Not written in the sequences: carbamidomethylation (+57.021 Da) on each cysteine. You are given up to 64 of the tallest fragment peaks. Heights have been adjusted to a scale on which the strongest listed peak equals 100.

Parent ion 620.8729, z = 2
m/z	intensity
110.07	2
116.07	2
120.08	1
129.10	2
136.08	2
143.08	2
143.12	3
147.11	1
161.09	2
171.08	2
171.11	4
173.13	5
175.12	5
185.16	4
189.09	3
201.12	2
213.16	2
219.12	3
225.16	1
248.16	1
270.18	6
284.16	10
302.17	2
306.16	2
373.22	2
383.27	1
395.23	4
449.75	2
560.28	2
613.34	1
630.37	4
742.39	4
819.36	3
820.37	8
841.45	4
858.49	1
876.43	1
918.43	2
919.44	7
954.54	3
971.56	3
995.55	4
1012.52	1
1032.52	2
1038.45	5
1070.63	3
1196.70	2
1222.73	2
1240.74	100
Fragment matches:
mz,ion
175.12,y1 +R
373.22,y3 +PT
630.37,y5 +TR
858.49,y7 +VE
971.56,y8 +L
1070.63,y9 +V
171.11,b2 +GI
270.18,b3 +V
383.27,b4 +L
613.34,y5-NH3
742.39,y6-NH3
841.45,y7-NH3
954.54,y8-NH3
143.12,a2
1240.74,p
Putative IDs:
#1 GIVLVETRPTR [0.99]
Chemical formula: C54H97N17O16
Mass error: +1.1 ppm
Bond coverage: 6 of 10
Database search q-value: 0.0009
Source protein: Acetyl-CoA carboxylase, putative (Tb08.10K10.720, Q57YR7)
Location: 1836-1846

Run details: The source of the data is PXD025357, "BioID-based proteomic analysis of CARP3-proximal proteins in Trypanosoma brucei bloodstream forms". The sample was prepared from Trypanosoma brucei. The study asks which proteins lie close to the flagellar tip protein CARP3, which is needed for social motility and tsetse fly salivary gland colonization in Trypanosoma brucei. The enzyme used for digestion was trypsin. MS used: Q Exactive. Multiply charged fragments may be listed at their singly charged m/z, since the data were charge-deconvoluted.